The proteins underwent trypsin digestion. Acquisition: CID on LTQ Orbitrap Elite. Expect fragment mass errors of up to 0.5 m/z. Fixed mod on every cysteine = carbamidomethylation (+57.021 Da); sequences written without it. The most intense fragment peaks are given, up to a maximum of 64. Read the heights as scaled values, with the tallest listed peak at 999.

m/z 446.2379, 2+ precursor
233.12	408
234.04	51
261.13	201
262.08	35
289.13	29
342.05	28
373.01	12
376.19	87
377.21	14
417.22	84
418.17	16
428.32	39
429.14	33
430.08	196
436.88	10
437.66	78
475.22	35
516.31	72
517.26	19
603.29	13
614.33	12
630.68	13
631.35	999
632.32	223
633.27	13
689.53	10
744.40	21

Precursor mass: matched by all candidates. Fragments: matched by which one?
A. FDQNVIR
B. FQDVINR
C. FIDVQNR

C
How many b and y ions match? 2 for A, 4 for B and 10 for C.

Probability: 0.99
Matched peaks: 233.12 (a2), 261.13 (b2), 289.13 (y2), 376.19 (b3), 377.21 (b3 M+1), 417.22 (y3), 418.17 (y3 M+1), 475.22 (b4), 516.31 (y4), 517.26 (y4 M+1), 603.29 (b5), 631.35 (y5), 632.32 (y5 M+1), 744.40 (y6)